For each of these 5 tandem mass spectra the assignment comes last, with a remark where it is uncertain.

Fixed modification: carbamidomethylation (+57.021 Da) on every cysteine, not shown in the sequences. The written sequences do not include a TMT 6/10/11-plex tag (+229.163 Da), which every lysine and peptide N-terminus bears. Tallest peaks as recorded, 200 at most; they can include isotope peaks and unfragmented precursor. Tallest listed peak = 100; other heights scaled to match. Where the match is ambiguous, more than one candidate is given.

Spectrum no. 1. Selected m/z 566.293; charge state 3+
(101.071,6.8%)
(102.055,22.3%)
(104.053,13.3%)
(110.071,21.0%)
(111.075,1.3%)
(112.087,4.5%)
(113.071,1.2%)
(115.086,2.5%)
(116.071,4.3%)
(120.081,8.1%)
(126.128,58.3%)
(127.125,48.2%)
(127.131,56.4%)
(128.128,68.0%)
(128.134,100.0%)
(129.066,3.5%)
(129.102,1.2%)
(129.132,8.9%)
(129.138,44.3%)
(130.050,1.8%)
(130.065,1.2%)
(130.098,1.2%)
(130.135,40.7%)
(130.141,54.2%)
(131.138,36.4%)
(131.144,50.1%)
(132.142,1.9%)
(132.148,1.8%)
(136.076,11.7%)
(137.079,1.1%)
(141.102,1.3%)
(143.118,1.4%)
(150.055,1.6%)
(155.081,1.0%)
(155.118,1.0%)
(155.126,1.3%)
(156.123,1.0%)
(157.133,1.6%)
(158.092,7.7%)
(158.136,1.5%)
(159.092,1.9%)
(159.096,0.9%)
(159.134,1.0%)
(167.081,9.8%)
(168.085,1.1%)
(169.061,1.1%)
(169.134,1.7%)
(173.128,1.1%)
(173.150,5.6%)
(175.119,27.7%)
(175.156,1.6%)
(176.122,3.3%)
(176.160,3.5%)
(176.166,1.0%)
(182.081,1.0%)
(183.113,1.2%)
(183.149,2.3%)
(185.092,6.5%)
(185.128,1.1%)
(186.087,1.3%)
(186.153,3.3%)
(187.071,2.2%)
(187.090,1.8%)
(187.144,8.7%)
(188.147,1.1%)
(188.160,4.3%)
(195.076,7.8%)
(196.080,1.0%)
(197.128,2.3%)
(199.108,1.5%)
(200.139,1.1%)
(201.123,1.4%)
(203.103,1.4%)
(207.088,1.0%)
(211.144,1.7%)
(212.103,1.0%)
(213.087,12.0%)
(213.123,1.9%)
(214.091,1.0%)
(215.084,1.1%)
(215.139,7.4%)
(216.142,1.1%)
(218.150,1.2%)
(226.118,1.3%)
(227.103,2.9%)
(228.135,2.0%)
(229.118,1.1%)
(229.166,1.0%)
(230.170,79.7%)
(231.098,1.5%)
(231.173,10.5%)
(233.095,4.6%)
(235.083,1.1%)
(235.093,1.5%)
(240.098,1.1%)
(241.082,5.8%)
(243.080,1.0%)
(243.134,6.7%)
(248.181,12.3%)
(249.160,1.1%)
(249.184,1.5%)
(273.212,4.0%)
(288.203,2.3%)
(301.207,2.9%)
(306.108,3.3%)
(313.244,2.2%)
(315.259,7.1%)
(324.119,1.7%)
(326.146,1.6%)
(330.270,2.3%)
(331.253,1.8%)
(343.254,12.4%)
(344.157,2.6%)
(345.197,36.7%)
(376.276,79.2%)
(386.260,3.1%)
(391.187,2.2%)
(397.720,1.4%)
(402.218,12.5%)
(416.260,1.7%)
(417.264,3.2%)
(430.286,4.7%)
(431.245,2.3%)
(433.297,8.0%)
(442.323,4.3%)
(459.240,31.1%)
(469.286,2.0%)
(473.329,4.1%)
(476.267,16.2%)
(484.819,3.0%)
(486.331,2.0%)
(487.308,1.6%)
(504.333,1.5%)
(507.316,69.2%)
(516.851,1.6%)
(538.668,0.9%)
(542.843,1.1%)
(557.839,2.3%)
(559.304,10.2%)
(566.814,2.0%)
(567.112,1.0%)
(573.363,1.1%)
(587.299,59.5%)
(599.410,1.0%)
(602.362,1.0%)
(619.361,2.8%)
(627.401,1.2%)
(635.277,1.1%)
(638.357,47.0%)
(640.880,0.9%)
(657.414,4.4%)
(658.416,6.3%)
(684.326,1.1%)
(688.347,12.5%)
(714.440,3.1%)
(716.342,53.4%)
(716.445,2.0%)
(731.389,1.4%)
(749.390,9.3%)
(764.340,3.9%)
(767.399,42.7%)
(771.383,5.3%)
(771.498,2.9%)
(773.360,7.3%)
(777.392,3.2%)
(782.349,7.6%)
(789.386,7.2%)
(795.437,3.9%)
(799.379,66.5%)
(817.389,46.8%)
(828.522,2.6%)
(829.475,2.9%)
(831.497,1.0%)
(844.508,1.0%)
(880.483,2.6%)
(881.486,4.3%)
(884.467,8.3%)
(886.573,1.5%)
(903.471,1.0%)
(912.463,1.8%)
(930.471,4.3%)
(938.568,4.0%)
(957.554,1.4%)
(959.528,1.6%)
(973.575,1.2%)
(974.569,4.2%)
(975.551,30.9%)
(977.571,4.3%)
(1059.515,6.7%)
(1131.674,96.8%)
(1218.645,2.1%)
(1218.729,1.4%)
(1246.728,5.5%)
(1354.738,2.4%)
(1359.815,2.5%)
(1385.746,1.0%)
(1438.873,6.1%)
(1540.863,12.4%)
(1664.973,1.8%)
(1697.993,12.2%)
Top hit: no reliable match

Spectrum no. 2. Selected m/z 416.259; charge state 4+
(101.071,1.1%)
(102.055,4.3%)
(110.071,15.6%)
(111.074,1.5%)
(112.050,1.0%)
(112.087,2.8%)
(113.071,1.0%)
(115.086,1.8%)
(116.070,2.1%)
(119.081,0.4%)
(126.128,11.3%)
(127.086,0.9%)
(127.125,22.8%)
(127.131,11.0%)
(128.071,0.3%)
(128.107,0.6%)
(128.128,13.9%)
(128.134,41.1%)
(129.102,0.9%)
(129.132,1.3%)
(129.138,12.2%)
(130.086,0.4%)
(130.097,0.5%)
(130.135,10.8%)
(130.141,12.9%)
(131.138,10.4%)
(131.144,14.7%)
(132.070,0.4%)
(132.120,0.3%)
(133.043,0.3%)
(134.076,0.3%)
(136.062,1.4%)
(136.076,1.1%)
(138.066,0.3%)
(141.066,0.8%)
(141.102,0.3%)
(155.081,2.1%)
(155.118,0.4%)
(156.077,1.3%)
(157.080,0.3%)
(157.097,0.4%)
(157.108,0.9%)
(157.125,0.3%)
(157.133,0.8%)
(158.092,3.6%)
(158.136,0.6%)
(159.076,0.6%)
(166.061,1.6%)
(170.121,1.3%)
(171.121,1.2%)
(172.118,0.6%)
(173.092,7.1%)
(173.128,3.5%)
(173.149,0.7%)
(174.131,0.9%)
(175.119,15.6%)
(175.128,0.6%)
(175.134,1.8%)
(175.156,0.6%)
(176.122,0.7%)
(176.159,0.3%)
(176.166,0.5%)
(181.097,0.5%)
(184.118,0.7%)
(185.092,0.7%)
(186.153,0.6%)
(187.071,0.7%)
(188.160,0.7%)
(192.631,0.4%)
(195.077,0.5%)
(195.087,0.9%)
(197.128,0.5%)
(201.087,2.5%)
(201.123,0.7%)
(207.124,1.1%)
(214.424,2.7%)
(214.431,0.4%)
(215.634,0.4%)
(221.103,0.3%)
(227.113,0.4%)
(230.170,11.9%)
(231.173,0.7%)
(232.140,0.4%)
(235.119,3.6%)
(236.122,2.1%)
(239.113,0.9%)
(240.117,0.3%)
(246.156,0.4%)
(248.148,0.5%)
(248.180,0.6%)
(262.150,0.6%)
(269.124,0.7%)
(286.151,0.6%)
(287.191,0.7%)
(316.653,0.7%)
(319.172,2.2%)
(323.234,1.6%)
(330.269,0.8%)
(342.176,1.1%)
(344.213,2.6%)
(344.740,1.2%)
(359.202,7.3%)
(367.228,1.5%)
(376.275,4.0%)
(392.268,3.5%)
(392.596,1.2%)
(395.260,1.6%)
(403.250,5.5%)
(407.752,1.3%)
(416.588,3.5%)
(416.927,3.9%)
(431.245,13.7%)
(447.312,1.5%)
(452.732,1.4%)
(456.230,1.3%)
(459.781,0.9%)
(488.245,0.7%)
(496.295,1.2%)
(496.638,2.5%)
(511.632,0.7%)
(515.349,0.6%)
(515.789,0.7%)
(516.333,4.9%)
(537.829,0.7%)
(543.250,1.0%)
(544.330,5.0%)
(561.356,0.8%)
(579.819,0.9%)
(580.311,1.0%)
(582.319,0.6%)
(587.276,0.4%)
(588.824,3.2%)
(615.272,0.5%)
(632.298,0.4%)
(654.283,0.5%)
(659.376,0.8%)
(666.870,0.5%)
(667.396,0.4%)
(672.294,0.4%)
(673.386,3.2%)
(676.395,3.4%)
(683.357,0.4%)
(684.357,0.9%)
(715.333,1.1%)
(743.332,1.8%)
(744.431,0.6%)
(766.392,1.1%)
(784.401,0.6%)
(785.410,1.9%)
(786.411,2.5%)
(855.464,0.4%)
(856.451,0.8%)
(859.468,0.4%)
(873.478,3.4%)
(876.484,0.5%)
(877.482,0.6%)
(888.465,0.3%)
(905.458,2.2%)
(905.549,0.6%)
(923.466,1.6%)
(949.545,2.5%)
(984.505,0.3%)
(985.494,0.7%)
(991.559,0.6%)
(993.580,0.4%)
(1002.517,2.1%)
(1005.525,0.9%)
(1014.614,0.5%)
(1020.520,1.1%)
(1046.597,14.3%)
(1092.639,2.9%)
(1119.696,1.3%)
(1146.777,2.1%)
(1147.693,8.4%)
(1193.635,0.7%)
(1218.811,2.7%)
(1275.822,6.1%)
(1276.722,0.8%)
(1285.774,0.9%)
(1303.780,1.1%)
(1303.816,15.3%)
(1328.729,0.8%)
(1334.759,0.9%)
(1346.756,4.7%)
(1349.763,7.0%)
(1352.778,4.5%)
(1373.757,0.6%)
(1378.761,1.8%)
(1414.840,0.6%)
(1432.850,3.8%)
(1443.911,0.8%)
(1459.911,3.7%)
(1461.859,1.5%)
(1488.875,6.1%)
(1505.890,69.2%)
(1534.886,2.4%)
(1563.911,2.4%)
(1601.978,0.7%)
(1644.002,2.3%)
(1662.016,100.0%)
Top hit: EKTKEPSR
Match confidence: less likely, 25%
Explained peaks: 175.12 y1; 262.15 y2; 359.20 y3; 488.25 y4; 1303.82 b5; 496.64 b7+++; 157.11 y1-H2O; 158.09 y1-NH3; 342.18 y3-NH3; 1275.82 a5; 1662.02 prec; 102.06 imm(E); 112.09 imm(R-NH3); 230.17 intact tag; 126.13 reporter; 127.13 reporter; 127.13 reporter; 128.13 reporter; 128.13 reporter; 129.13 reporter; 129.14 reporter; 130.14 reporter; 130.14 reporter; 131.14 reporter; 131.14 reporter; 231.17 intact tag isotope

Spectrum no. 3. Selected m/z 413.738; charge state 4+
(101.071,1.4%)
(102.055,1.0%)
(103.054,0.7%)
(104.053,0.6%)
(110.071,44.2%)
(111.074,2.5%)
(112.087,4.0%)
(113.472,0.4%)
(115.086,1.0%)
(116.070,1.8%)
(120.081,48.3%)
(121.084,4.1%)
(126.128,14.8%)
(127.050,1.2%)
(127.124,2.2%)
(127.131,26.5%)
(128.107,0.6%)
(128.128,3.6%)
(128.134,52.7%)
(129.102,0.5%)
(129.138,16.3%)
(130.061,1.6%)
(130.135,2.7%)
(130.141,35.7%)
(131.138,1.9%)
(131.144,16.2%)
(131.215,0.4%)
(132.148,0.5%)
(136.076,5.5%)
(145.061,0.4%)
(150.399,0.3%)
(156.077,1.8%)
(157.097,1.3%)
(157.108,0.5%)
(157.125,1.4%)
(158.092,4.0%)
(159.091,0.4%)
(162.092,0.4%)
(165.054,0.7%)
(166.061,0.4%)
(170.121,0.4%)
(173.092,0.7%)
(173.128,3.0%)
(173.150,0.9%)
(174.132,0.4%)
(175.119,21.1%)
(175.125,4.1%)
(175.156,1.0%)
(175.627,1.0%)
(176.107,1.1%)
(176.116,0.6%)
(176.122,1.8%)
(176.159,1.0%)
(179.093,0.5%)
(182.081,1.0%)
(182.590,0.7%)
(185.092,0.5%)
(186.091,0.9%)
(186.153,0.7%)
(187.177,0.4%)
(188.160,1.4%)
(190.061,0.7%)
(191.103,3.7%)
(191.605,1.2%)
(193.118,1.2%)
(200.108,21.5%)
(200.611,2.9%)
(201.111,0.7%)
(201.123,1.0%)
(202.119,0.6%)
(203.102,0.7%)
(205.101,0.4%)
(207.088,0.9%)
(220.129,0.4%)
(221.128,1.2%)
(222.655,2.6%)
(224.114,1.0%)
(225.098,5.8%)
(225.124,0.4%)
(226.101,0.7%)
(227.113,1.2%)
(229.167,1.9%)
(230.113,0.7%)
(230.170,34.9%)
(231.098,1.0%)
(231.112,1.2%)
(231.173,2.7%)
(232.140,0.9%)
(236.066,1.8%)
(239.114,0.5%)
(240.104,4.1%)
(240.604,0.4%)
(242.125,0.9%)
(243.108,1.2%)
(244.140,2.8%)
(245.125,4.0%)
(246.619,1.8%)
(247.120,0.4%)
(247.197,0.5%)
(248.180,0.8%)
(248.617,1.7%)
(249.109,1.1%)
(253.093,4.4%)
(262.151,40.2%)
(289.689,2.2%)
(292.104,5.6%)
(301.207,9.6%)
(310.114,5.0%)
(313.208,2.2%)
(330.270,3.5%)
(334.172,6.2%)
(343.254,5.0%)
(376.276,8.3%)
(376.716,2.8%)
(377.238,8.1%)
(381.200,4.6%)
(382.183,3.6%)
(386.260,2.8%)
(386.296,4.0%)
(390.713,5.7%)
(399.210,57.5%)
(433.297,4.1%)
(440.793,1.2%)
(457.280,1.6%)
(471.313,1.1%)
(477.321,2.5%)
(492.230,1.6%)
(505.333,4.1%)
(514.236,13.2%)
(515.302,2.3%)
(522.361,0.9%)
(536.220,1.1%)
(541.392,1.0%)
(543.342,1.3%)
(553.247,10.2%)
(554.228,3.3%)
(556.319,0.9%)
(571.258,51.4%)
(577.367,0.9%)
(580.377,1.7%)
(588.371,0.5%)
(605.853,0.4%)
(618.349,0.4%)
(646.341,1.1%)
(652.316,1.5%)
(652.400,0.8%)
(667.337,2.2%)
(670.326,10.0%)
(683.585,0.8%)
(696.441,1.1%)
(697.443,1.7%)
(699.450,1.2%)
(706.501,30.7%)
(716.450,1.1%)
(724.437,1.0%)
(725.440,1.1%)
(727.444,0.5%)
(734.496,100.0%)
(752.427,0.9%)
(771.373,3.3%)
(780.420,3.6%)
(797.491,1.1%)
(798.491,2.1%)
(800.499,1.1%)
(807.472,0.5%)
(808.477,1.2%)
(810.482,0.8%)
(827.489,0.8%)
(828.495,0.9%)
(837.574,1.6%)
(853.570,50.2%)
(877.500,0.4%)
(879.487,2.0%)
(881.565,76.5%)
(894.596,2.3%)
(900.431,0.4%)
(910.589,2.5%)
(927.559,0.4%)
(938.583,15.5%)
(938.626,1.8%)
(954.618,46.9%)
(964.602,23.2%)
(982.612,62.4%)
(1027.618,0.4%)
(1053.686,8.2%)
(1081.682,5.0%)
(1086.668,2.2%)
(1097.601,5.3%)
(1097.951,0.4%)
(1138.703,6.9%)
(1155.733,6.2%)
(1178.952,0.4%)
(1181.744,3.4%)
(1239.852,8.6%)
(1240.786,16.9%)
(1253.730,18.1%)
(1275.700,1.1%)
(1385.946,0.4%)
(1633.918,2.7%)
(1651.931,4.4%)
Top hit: unidentified

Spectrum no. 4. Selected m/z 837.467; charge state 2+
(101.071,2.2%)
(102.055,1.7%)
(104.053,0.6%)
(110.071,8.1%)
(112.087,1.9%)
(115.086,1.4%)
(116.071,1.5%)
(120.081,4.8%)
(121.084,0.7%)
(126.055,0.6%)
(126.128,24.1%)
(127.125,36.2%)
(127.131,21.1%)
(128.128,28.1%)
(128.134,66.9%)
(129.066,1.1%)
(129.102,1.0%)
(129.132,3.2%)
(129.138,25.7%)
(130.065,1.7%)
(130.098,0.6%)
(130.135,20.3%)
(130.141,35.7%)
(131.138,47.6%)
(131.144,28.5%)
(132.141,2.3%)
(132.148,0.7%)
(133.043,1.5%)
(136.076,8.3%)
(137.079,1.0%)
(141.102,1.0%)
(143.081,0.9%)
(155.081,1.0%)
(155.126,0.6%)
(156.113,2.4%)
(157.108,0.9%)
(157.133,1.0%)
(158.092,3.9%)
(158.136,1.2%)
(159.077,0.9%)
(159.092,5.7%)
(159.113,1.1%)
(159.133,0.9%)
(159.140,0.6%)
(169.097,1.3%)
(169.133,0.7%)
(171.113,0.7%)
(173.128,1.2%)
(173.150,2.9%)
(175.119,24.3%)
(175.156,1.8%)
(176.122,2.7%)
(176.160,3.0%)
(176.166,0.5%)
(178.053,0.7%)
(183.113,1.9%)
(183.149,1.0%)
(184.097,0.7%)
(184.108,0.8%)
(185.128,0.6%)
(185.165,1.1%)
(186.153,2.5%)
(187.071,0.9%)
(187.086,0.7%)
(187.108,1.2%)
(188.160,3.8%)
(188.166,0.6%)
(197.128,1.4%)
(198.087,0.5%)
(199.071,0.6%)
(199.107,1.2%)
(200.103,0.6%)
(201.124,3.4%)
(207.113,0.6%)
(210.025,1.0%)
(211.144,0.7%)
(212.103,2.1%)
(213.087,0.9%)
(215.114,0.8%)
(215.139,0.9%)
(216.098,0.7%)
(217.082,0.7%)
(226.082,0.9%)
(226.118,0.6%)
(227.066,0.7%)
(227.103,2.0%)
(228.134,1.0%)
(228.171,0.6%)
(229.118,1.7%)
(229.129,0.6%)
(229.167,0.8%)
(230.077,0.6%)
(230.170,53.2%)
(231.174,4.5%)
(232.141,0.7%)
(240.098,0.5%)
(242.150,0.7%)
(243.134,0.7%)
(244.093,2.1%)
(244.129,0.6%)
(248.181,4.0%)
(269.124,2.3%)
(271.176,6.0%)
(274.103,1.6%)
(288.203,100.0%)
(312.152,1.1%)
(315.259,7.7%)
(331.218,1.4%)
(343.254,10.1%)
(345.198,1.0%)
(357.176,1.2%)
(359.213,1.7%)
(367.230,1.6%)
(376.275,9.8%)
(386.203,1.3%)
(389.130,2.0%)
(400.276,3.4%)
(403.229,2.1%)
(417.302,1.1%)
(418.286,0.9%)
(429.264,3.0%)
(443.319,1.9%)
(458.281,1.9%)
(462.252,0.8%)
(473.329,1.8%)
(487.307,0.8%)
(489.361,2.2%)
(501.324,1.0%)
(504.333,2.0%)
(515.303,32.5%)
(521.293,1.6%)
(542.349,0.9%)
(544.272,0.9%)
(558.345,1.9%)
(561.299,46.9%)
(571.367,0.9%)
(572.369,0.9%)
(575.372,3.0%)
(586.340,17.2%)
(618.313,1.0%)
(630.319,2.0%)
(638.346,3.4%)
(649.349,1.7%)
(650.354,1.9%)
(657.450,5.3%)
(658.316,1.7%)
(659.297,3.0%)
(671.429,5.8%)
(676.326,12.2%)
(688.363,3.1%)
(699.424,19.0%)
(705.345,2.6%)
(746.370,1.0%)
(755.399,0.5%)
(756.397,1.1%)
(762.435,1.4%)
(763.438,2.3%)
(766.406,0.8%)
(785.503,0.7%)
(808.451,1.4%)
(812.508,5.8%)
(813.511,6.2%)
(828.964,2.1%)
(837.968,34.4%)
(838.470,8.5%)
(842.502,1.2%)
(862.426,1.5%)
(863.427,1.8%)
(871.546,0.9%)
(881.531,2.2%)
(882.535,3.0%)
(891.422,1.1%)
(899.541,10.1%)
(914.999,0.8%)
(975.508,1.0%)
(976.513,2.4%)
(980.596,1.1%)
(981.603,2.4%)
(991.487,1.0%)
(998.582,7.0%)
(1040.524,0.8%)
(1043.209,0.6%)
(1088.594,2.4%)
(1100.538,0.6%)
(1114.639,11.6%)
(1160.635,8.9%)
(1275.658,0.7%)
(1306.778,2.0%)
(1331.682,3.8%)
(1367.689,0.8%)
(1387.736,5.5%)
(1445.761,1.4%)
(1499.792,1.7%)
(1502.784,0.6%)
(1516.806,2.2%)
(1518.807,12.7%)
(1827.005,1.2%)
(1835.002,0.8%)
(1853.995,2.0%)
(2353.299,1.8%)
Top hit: VEQLTQELTDLR
Match confidence: less likely, 30%
Explained peaks: 175.12 y1; 288.20 y2; 403.23 y3; 975.51 y8; 1088.59 y9; 458.28 b2; 586.34 b3; 699.42 b4; 157.11 y1-H2O; 158.09 y1-NH3; 271.18 y2-NH3; 386.20 y3-NH3; 558.35 a3; 671.43 a4; 101.07 imm(Q); 102.06 imm(E); 112.09 imm(R-NH3); 230.17 intact tag; 126.13 reporter; 127.13 reporter; 127.13 reporter; 128.13 reporter; 128.13 reporter; 129.13 reporter; 129.14 reporter; 130.14 reporter; 130.14 reporter; 131.14 reporter; 131.14 reporter; 132.14 reporter isotope; 132.15 reporter isotope; 176.12 y1 isotope; 231.17 intact tag isotope

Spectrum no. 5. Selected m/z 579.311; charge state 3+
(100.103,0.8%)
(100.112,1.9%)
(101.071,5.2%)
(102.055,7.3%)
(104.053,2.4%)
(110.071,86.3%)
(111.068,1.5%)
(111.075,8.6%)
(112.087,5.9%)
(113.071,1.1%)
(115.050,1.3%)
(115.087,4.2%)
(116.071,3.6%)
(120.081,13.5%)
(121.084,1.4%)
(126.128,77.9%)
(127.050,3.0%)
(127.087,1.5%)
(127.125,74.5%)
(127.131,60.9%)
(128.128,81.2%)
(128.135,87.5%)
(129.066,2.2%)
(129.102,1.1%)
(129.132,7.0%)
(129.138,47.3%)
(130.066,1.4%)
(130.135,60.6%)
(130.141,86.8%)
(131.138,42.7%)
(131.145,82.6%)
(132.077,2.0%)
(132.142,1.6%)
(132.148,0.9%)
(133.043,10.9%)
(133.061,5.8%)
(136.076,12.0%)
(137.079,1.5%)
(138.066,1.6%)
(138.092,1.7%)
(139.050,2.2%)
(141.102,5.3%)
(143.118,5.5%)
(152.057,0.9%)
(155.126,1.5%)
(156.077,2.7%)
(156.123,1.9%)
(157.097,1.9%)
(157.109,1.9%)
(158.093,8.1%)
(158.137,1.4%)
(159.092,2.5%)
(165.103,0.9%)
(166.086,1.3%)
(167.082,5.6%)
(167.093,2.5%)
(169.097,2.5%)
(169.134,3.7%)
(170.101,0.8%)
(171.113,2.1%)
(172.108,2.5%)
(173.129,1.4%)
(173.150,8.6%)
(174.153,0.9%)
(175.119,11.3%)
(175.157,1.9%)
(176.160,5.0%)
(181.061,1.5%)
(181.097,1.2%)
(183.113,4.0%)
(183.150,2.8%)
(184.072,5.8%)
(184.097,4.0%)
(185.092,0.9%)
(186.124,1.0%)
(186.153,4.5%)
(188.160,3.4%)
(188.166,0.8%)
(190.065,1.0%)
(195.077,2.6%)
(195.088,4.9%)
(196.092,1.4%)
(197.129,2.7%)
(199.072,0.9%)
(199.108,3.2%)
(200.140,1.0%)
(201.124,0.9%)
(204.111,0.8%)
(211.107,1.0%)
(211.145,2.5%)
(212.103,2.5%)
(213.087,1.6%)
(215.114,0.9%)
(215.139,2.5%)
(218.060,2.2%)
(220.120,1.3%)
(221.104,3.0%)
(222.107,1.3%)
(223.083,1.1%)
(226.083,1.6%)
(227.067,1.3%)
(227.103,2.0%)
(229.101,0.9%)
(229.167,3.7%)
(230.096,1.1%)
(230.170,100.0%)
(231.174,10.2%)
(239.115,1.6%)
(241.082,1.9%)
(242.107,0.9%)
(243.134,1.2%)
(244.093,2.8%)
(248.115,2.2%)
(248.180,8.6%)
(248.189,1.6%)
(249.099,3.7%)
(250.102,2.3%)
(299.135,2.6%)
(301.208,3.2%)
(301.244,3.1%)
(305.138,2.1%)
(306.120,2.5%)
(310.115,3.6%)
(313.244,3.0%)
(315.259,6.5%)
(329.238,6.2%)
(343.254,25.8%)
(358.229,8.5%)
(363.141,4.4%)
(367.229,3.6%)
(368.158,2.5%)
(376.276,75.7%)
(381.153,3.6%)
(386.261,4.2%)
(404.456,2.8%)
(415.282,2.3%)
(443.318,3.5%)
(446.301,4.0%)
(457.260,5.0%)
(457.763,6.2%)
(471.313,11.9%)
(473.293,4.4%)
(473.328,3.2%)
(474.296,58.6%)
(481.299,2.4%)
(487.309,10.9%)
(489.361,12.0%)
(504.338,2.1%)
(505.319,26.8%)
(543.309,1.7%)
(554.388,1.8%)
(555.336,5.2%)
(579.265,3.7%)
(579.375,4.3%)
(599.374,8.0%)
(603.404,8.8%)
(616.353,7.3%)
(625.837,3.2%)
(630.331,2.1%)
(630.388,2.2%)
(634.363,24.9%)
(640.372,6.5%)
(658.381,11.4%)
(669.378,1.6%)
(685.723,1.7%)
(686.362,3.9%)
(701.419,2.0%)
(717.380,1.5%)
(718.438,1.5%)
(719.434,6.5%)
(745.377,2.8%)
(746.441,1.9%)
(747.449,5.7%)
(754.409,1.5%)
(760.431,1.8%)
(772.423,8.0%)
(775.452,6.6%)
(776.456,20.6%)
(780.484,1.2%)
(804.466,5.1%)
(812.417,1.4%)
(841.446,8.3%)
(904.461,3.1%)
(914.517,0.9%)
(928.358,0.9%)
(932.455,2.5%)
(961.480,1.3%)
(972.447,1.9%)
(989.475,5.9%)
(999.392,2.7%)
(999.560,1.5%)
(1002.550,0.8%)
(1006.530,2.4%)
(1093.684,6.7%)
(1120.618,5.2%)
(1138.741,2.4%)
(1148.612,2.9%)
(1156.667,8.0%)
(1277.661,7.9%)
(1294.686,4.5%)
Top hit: unassigned

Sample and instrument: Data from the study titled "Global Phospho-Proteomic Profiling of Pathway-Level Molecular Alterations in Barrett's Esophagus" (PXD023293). The sample comes from Homo sapiens. Enzyme: trypsin. Instrument of acquisition: Q Exactive HF-X. The peak lists were processed by MaxQuant, which moves fragments of known charge to their 1+ m/z.